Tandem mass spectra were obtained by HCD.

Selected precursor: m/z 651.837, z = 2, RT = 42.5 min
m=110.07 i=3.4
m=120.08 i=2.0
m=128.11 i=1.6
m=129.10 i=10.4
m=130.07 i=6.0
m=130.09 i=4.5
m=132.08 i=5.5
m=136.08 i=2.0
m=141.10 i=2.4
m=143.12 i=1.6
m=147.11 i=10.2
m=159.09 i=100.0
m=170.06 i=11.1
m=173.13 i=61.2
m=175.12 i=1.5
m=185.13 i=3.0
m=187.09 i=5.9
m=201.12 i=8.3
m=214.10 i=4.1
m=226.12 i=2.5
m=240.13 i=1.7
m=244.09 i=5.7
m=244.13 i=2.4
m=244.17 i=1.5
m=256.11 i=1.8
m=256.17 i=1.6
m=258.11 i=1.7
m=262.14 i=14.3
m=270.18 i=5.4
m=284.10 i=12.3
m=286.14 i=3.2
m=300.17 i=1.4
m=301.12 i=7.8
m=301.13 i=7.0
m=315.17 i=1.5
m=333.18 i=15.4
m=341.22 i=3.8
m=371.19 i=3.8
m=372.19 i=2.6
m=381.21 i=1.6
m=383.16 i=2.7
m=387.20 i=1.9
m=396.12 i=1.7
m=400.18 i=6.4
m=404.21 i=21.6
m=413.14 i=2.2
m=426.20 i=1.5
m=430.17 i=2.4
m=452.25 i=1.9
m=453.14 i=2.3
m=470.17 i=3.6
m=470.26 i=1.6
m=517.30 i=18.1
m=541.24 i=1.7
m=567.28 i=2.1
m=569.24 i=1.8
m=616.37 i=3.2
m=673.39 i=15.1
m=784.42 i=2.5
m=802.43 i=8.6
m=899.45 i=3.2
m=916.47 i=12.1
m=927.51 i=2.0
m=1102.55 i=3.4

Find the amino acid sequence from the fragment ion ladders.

The neutral mass calculated from the precursor m/z 651.837 and charge 2+ is 1301.659 Da.

y-ion ladder, read starting at the C-terminus, from H2O plus a proton (19.018):
y1 147.11: +128.09 = K
y2 262.14: +115.03 = D
y3 333.18: +71.04 = A
y4 404.21: +71.03 = A
y5 517.30: +113.09 = L/I
y6 616.37: +99.07 = V
y7 673.39: +57.02 = G
y8 802.43: +129.04 = E
y9 916.47: +114.04 = N
y10 1102.55: +186.08 = W
MH+ minus the last y ion: 200.12 = a gap that fits L/I + S, or T + V (order open)

For the b series, read from the N-terminus and start from a proton (1.007):
b2 201.12: +200.11 = a gap that fits L/I + S, or T + V (order open)
b3 387.20: +186.08 = W

These singly charged ions give only part of the sequence: [200.11]WNEGVLAADK. I and L are not distinguished.

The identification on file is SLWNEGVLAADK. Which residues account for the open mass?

200.11: SL, 200.116 by calculation
Peptide mass: 1301.662 Da (calculated).

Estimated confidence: 99%
Annotation: 129.10 = y(1)-H2O, 130.09 = y(1)-NH3, 147.11 = y(1), 159.09 = immonium W, 173.13 = a(2), 185.13 = int(LA), 201.12 = b(2), 244.09 = int(NE), 244.13 = y(2)-H2O, 256.17 = int(LAA), 258.11 = int(AAD), 262.14 = y(2), 270.18 = int(GVL), 286.14 = int(EGV), 300.17 = y(6)-NH3(2+), 301.12 = int(NEG), 301.13 = int(WN), 315.17 = y(3)-H2O, 333.18 = y(3), 341.22 = int(GVLA), 371.19 = int(LAAD), 387.20 = b(3), 400.18 = int(NEGV), 404.21 = y(4), 430.17 = int(WNE), 517.30 = y(5), 616.37 = y(6), 673.39 = y(7), 784.42 = y(8)-H2O, 802.43 = y(8), 916.47 = y(9), 1102.55 = y(10)